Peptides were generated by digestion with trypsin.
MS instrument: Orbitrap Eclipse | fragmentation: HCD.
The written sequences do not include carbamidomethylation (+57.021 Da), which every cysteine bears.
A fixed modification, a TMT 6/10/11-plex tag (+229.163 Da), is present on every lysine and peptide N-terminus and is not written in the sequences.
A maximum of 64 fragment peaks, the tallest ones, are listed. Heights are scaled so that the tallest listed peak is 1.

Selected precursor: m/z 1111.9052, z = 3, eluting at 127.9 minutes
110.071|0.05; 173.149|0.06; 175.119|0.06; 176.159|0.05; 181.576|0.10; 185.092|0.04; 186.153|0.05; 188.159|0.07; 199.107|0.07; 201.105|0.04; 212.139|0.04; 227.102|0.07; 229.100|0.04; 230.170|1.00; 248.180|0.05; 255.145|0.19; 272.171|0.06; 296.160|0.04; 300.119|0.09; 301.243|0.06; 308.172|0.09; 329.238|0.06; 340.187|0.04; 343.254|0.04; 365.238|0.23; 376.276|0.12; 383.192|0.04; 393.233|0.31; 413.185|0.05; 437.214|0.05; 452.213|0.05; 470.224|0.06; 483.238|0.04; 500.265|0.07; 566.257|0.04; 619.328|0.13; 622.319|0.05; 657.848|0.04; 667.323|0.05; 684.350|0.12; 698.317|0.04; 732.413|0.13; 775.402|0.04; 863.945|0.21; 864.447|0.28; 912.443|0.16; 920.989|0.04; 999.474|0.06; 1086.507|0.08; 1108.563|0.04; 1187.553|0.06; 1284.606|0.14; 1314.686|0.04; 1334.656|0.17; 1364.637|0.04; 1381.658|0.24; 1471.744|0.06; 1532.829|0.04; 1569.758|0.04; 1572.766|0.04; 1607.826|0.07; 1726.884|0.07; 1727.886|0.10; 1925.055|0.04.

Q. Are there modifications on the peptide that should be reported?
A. No modification to report.

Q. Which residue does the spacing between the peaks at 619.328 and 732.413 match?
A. It works out to 113.085, which fits leucine or isoleucine (L/I) (residue mass 113.084).

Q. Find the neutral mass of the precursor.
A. 3332.694 Da, which is the difference m/z − 1.00728 multiplied by 3.

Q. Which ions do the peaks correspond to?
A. 175.119 [y1+], 272.171 [y2+], 500.265 [y4+], 684.350 [y6+], 912.443 [y8+], 999.474 [y9+], 1086.507 [y10+], 1187.553 [y11+], 1284.606 [y12+], 1381.658 [y13+], 1607.826 [y15+], 393.233 [b1+], 619.328 [b3+], 732.413 [b4+], 1314.686 [b9+], 657.848 [b9++], 1726.884 [b13+], 863.945 [b13++], 255.145 [y2-NH3+], 483.238 [y4-NH3+], 667.323 [y6-NH3+], 1364.637 [y13-NH3+], 365.238 [a1+], 185.092 [PS internal], 199.107 [PT internal], 201.105 [PM-CO internal], 227.102 [PE internal], 229.100 [PM internal], 296.160 [PPT internal], 300.119 [PSD internal], 340.187 [PEL internal], 383.192 [PPTS internal], 413.185 [SPMP internal], 470.224 [PPTSS internal], 230.170 [tag ion], 864.447 [b13++ isotope], 1727.886 [b13+ isotope]

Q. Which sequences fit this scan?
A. YPELPAREELPSDLLPPTSSPMPSPMPR, almost certain

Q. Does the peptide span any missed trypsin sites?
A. 1 left uncut: after R7.

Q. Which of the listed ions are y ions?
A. y1, y2, y4, y6, y8, y9, y10, y11, y12, y13 and y15.